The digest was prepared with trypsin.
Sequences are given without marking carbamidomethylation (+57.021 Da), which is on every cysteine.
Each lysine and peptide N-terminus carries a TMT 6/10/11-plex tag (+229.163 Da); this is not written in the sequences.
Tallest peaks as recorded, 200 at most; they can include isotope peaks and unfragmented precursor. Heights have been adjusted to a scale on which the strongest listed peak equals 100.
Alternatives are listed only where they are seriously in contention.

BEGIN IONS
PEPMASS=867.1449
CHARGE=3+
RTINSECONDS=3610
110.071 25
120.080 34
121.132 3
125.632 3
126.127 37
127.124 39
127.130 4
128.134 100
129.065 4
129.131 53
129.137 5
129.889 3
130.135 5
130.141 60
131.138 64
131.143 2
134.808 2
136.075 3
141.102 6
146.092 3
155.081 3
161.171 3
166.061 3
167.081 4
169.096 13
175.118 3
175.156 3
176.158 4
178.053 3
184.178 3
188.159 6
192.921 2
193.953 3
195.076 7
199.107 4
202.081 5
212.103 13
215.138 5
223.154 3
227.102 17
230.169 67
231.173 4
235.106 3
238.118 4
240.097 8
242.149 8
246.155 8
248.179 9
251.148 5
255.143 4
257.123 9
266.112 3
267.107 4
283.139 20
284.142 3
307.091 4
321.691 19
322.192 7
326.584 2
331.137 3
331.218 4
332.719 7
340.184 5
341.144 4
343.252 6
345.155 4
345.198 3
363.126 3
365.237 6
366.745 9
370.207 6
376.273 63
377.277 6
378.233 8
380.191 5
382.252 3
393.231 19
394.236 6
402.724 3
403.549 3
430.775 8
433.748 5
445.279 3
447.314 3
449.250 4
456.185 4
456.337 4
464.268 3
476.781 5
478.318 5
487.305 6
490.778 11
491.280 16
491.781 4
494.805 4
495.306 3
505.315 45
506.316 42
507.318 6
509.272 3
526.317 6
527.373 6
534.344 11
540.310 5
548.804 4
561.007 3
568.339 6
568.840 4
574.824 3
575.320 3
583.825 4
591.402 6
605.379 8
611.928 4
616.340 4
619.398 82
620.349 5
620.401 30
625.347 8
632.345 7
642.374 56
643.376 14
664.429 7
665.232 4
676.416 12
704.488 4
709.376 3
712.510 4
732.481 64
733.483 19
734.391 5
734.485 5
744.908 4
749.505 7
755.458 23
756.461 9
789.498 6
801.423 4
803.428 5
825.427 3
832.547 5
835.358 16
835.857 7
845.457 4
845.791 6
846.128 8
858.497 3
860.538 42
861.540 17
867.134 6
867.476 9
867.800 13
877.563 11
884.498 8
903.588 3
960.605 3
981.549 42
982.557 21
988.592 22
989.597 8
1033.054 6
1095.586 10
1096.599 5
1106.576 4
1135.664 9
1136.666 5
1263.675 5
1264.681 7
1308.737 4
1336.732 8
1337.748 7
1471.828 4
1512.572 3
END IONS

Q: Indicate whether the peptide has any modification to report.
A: No modification to report.

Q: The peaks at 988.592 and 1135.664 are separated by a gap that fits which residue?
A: Observed 147.072, residue mass 147.068, matched to phenylalanine (F).

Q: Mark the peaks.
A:
y1	376.273
y2	505.315
y3	642.374
y3^2	321.691
y4	755.458
y4^2	378.233
y5	884.498
y6	981.549
y6^2	491.280
y7	1095.586
y9	1263.675
y9^2	632.345
b1	393.231
b3	619.398
b4	732.481
b5	860.538
b6	988.592
b7	1135.664
b9	1336.732
y2-H2O	487.305
y3-NH3	625.347
y5-H2O^2	433.748
a1	365.237
a2	478.318
a3	591.402
a4	704.488
a5	832.547
a6	960.605
a9	1308.737
internal PA-CO	141.102
internal PA	169.096
internal PE-CO	199.107
internal SN	202.081
internal NP	212.103
internal IH-CO	223.154
internal PE	227.102
internal FS	235.106
internal LQ	242.149
internal IH	251.148
internal QQ	257.123
internal HE	267.107
internal NPA	283.139
internal PEI	340.184
internal NPE	341.144
internal LQQ	370.207
internal EIH	380.191
Imm-H	110.071
Imm-F	120.080
Imm-Y	136.075
whole tag	230.169
reporter ion	126.127
reporter ion	127.124
reporter ion	127.130
reporter ion	128.134
reporter ion	129.131
reporter ion	129.137
reporter ion	130.135
reporter ion	130.141
reporter ion	131.138
reporter ion	131.143
whole tag isotope	231.173
internal NPA isotope	284.142
y3^2 isotope	322.192
y1 isotope	377.277
b1 isotope	394.236
y6^2 isotope	491.781
b3 isotope	620.401
y3 isotope	643.376
b4 isotope	733.483
b4 2nd isotope	734.485
y4 isotope	756.461
b5 isotope	861.540
y6 isotope	982.557
b6 isotope	989.597
y7 isotope	1096.599
b7 isotope	1136.666
y9 isotope	1264.681

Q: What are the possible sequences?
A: YLLLQQFSNPANPEIHEK (0.99)

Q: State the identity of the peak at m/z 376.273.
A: That's y1 at m/z 376.273, in other words the last residue (K), charge 1+.